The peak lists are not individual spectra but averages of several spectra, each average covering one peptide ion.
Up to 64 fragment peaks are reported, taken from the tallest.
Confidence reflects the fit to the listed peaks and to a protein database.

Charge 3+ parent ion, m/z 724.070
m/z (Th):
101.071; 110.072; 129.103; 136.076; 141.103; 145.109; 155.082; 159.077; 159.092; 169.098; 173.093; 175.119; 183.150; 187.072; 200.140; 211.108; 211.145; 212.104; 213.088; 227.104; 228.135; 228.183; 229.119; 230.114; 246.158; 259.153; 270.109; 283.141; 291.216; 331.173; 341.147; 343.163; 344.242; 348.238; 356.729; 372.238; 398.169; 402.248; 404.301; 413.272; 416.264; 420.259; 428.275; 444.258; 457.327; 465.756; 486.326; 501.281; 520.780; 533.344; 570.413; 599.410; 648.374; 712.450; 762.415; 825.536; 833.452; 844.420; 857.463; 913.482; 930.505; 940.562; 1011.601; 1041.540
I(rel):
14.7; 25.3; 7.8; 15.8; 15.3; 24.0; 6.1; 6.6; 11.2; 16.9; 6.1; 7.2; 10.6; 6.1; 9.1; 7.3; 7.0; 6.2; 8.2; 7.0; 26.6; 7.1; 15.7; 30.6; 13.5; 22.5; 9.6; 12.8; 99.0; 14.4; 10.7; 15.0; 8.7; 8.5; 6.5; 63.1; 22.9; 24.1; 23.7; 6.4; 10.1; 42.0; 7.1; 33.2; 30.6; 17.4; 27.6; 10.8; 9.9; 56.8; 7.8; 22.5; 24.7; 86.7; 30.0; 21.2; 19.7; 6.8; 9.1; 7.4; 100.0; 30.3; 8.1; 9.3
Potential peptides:
#1 [iTRAQ4plex]-NLLINLDATQPANDLEK[iTRAQ4plex] | 0.99
PTMs: an iTRAQ 4-plex tag on the N-terminus and an iTRAQ 4-plex tag on K17
Molecular formula: C89[13C]6H160N24[15N]2O31
Explained intensity: 73%
Protein match: Adenylate kinase 1 (AK1, Q8IJV6)
Protein positions: 218-234
Residues the ladder does not order: L3-N5, T9-Q10
Peak annotations: 101.071 is imm. Q, 141.103 is int(PA-CO), 145.109 is cleaved tag, 155.082 is int(AT-H2O), 159.077 is int(DA-CO), 169.098 is int(PA), 173.093 is int(AT), 187.072 is int(DA), 200.140 is int(IN-CO), 212.104 is int(TQ-H2O), 228.135 is int(IN), 229.119 is int(LD), 230.114 is int(TQ), 259.153 is b1, 283.141 is int(PAN), 291.216 is y1, 343.163 is int(NLD), 344.242 is a2, 372.238 is b2, 398.169 is int(PAND), 402.248 is y2-H2O, 420.259 is y2, 457.327 is a3, 465.756 is y7++, 520.780 is y8-H2O++, 533.344 is y3, 648.374 is y4, 712.450 is b5, 762.415 is y5, 825.536 is b6, 833.452 is y6, 913.482 is y7-NH3, 930.505 is y7, 940.562 is b7, 1011.601 is b8, 1041.540 is y8-NH3

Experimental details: Sample organism: Plasmodium falciparum. Which fragmentation method? HCD.